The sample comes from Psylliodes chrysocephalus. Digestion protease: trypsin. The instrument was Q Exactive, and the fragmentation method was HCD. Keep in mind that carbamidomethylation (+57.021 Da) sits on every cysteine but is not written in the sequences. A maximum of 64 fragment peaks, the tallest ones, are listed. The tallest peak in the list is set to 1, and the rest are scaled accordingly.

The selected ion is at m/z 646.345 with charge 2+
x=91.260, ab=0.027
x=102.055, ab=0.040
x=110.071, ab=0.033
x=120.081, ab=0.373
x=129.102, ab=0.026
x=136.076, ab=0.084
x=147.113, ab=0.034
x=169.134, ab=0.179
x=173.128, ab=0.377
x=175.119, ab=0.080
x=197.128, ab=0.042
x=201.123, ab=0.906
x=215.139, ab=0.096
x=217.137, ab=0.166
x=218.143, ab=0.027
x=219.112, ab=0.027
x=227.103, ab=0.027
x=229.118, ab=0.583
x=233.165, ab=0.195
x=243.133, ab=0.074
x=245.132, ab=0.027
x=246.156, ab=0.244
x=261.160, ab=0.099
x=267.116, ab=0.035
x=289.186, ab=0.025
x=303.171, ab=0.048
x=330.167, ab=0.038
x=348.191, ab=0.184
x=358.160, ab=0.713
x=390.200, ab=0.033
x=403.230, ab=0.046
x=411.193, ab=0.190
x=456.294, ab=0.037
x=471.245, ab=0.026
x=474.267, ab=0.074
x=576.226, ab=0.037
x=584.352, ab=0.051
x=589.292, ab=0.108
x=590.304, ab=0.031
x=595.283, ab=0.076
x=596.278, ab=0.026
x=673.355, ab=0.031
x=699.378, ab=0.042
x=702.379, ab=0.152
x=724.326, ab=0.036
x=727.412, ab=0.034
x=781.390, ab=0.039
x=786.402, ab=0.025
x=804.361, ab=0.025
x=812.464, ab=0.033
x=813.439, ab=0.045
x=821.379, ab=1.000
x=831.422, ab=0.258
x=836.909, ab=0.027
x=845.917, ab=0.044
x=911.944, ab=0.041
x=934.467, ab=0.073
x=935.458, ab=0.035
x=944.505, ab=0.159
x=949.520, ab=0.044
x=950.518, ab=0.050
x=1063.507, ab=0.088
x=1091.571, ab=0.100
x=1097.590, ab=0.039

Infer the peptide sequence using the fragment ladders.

In neutral form, the 2+ precursor at m/z 646.345 has a mass of 1290.675 Da.

The y ions, taken from the C-terminus, build up from water plus a proton (19.018):
y1 147.113: +128.095 = K
y3 289.186: +142.073 = a gap consistent with A + A
y4 403.230: +114.044 = N
y5 474.267: +71.037 = A
y6 589.292: +115.025 = D
y7 702.379: +113.087 = L/I
y8 831.422: +129.043 = E
y9 944.505: +113.083 = L/I
y10 1091.571: +147.066 = F
Delta (MH+ - last y): 200.11 = a gap (could be L/I + S, or T + V, in either order)

Series: b; read from: N-terminus; start: a proton (1.007):
b2 201.123: +200.116 = a gap (could be L/I + S, or T + V, in either order)
b3 348.191: +147.068 = F

From these steps alone: [200.116 Da]FLELDAN[142.073 Da]K. Read L as L or I.

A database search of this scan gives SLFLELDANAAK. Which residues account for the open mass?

200.116 Da is SL, whose residues add up to 200.116.
142.073 Da is AA, whose residues add up to 142.074.
Its calculated mass is 1290.682 Da, and the precursor gives 1290.675.

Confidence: fairly confident, 90%
Assignments: [(102.06, "imm(E)"), (120.08, "imm(F)"), (129.10, "y1-H2O"), (147.11, "y1"), (173.13, "a2"), (201.12, "b2"), (289.19, "y3"), (348.19, "b3"), (390.20, "FLE internal"), (403.23, "y4"), (474.27, "y5"), (589.29, "y6"), (702.38, "y7"), (831.42, "y8"), (944.51, "y9"), (1091.57, "y10")]
Likely also present: DIEIPESFDAR/2 at m/z 646.31, with y1 175.12, b2 229.12, y2 246.16, b3 358.16, b4 471.25, y5 595.28, y6 724.33, y7 821.38, y8 934.47, y9 1063.51